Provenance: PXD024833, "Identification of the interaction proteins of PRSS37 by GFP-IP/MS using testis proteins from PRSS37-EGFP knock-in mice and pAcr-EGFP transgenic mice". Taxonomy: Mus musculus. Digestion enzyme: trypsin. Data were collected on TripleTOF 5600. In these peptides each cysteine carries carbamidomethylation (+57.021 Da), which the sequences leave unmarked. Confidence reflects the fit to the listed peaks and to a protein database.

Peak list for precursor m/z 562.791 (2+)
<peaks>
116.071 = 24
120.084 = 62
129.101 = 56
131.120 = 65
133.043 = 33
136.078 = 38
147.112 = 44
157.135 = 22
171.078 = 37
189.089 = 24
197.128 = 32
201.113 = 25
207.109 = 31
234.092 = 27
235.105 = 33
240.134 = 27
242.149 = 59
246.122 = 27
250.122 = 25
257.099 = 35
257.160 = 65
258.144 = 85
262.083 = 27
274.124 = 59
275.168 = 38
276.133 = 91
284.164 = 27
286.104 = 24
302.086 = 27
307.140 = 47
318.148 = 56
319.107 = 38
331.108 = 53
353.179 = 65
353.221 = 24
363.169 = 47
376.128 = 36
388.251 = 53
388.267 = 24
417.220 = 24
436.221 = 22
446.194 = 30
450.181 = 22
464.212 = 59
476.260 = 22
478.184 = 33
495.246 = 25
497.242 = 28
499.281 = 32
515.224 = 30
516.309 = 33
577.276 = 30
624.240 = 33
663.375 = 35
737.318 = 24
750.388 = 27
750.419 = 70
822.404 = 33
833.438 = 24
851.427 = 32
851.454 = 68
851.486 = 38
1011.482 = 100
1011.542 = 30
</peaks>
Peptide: ICTSFQIQK
Match probability: 0.99
Mods: only the fixed ones; Calculated mass: 1123.5696 Da; Cleavages seen: 7 of 8; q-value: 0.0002; Measured neutral mass: 1123.567 Da; Order taken from the database: T3-S4
Identified fragments: 147.11 is y1; 275.17 is y2; 388.25 is y3; 516.31 is y4; 663.38 is y5; 851.45 is y7; 1011.48 is y8; 737.32 is b6; 129.10 is y1-H2O; 257.16 is y2-H2O; 258.14 is y2-NH3; 499.28 is y4-NH3; 833.44 is y7-H2O; 497.24 is y8-H2O 2+; 246.12 is a2; 464.21 is int(TSFQ); 133.04 is Imm-C(cam)